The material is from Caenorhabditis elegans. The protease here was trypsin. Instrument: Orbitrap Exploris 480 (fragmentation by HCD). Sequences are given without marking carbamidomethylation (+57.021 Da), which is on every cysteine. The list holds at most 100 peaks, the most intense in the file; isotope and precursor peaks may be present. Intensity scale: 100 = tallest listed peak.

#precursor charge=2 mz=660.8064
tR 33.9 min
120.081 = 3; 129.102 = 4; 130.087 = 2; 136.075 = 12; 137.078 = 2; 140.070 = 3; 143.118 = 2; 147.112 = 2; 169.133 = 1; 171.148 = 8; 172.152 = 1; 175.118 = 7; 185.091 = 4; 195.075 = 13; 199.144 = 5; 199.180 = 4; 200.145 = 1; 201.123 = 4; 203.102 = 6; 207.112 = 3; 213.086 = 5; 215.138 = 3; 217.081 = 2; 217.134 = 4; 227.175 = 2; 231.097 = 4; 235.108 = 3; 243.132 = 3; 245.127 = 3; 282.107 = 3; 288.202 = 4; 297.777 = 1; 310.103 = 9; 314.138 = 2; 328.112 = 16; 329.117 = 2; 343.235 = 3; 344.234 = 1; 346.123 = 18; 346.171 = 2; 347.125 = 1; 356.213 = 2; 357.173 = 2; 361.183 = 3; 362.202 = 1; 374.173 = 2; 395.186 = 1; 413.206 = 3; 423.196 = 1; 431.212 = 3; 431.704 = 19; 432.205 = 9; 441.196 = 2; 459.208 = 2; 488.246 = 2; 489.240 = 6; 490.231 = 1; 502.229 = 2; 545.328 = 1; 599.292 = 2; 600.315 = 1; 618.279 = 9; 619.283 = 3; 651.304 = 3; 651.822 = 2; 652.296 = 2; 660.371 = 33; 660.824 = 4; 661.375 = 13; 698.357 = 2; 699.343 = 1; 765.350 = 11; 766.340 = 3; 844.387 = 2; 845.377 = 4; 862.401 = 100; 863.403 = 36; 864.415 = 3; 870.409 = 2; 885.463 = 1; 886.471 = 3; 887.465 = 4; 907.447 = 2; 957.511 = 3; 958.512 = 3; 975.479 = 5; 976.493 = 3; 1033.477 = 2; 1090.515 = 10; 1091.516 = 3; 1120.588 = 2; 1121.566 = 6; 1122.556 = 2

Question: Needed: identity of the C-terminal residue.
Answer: Arginine (R).

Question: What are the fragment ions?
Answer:
175.12 → y1
361.18 → y3
489.24 → y4
618.28 → y5
765.35 → y6
862.40 → y7
431.70 → y7²⁺
975.48 → y8
488.25 → y8²⁺
1090.52 → y9
231.10 → b2
346.12 → b3
459.21 → b4
374.17 → y6-H2O²⁺
844.39 → y7-H2O
845.38 → y7-NH3
423.20 → y7-NH3²⁺
213.09 → b2-H2O
328.11 → b3-H2O
441.20 → b4-H2O
203.10 → a2
431.21 → a4
652.30 → precursor-NH3²⁺
217.08 → int. TD
217.13 → int. PF-CO
245.13 → int. PF
502.23 → int. PFEQ
120.08 → imm(F)
329.12 → b3-H2O+i
347.13 → b3+i
432.21 → y7²⁺+i
619.28 → y5+i
863.40 → y7+i
1091.52 → y9+i

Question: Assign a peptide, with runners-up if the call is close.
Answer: ETDLPFEQGER, probability 0.99

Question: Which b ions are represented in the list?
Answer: b2, b3 and b4.

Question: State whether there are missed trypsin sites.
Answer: No missed sites.